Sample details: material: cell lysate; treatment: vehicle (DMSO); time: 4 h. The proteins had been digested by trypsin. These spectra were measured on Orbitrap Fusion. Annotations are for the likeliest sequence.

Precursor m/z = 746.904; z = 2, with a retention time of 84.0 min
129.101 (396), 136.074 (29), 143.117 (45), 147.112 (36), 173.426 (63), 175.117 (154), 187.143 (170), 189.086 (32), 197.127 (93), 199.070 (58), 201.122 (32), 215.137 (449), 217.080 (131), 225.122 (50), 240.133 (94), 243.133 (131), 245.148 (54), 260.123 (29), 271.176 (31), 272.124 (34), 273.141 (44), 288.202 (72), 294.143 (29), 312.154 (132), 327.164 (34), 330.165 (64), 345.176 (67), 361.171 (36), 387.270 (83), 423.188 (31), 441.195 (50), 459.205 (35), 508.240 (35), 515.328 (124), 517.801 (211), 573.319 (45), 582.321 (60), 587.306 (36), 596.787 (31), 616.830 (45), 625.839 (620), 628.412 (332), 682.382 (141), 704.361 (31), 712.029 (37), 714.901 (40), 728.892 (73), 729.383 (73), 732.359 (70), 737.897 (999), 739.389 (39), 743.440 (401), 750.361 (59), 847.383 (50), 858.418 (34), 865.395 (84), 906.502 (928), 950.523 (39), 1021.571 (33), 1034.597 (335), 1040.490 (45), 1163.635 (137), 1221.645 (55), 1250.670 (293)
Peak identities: y1 175.117, y2 288.202, y3 387.270, y4 515.328, y5 628.412, y6 743.440, y7 906.502, y8 1034.597, y8²⁺ 517.801, y9 1163.635, y9²⁺ 582.321, y10 1250.670, y10²⁺ 625.839, y11²⁺ 682.382, b2 243.133, b3 330.165, b4 459.205, b5 587.306, b6 750.361, b7 865.395, y2-NH3 271.176, y9-H2O²⁺ 573.319, y10-H2O²⁺ 616.830, b2-H2O 225.122, b3-H2O 312.154, b4-H2O 441.195, b6-H2O 732.359, b7-H2O 847.383, a2 215.137, precursor-H2O²⁺ 737.897, SE-CO internal 189.086, SE-H2O internal 199.070, IS internal 201.122, SE internal 217.080, SEK-H2O internal 327.164, SEK internal 345.176, SEKY internal 508.240, imm(Y) 136.074
Interpretation: EISEKYDLQVLR - 0.99
Modifications: none
Matched intensity: 80%
Bonds covered: 11 of 11
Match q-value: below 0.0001